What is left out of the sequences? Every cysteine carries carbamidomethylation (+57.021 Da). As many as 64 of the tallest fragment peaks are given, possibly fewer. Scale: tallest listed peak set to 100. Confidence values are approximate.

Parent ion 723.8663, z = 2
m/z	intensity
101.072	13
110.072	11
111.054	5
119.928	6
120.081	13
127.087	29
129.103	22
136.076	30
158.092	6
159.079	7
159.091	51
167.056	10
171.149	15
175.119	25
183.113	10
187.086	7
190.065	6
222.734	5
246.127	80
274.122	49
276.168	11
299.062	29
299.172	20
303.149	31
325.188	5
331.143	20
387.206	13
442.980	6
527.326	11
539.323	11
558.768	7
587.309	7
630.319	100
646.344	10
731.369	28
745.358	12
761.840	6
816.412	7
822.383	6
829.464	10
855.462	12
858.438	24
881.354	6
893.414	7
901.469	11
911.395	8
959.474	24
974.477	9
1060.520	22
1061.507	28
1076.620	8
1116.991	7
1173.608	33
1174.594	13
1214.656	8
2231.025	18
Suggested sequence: CILTTLDPATGER
Posterior probability: 99%
Also possible: none found
Elemental formula: C60H103N17O22S | Precursor error: -0.3 ppm | Matched intensity: 40% | Bond coverage: 7 of 12 | Measured neutral mass: 1445.718 Da
Interpreted peaks: 158.092 y1-NH3, 175.119 y1, 246.127 a2, 274.122 b2, 387.206 b3, 587.309 y11++, 630.319 y6, 745.358 y7, 858.438 y8, 959.474 y9, 1060.520 y10, 1173.608 y11

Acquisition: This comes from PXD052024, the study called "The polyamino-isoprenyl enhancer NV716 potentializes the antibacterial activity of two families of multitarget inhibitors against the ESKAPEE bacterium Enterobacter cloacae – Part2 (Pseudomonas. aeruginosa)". The sample under study is from Pseudomonas aeruginosa BWHPSA046. Experimental condition: strain: PAO1; material: total cell lysate; extract: streptavidin enrichment of desthiobiotin-clicked proteins. The proteins were cleaved with trypsin. Instrument of acquisition: Q Exactive Plus. Fragment m/z values are singly charged equivalents where a charge could be assigned, and as recorded otherwise.